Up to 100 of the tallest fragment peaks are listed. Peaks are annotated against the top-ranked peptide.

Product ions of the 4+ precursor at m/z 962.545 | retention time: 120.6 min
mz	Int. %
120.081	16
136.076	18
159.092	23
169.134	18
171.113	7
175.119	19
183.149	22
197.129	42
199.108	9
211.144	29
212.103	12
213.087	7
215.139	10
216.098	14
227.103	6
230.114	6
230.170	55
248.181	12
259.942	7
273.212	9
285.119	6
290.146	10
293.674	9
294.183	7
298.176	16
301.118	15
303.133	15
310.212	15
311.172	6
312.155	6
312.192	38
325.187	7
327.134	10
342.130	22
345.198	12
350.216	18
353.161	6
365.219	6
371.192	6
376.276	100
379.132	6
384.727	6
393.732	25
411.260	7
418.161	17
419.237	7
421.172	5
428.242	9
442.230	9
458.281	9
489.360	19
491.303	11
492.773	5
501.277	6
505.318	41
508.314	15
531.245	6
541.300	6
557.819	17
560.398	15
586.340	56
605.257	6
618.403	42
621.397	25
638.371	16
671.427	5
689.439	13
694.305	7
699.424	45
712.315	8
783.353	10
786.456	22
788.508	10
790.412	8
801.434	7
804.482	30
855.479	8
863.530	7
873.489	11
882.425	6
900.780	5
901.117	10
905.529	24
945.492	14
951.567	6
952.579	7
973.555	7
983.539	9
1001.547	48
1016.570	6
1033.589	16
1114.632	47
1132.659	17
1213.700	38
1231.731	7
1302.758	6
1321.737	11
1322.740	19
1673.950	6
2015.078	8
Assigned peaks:
y1: 376.276
y2: 505.318
y3: 618.403
y4: 804.482
y5: 905.529
y6: 1033.589
y7: 1132.659
y8: 1231.731
y9: 1302.758
b1: 345.198
b2: 458.281
b3: 586.340
b4: 699.424
b5: 786.456
b6: 873.489
b7: 1001.547
b8: 1114.632
b9: 1213.700
y6-NH3: 1016.570
b6-H2O: 855.479
b7-H2O: 983.539
a4: 671.427
a7: 973.555
VP-CO internal: 169.134
AV internal: 171.113
PI-CO internal: 183.149
VP internal: 197.129
TP internal: 199.108
PI internal: 211.144
QT-H2O internal: 212.103
DP internal: 213.087
IT internal: 215.139
SQ internal: 216.098
PE internal: 227.103
QT internal: 230.114
SSQ-H2O internal: 285.119
PIT-H2O internal: 294.183
TPV internal: 298.176
SSQ internal: 303.133
LVP internal: 310.212
PIT internal: 312.192
PED internal: 342.130
PTTA internal: 371.192
VPIT internal: 411.260
PTTAA internal: 442.230
PITPV internal: 508.314
PTTAAV internal: 541.300
PITPVI internal: 621.397
Imm-W: 159.092
intact tag: 230.170
Assignment: [TMT6plex]-DLQISSQLVPITPVIPEDPTTAAVVQTWLEK[TMT6plex]
Confidence: 0.99
Mods: a TMT 6/10/11-plex tag on the N-terminus and a TMT 6/10/11-plex tag on K31
Chemical formula: C170[13C]8H290N38[15N]2O53
Cleavages seen: 18 of 30
Neutral mass: 3846.151 Da

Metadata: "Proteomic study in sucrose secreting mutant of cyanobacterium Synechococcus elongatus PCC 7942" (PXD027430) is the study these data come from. The analysed material came from Synechococcus elongatus PCC 7942 = FACHB-805. Sample conditions: strain: PCC 7942. Digestion enzyme: trypsin. The instrument in this experiment was Q Exactive HF.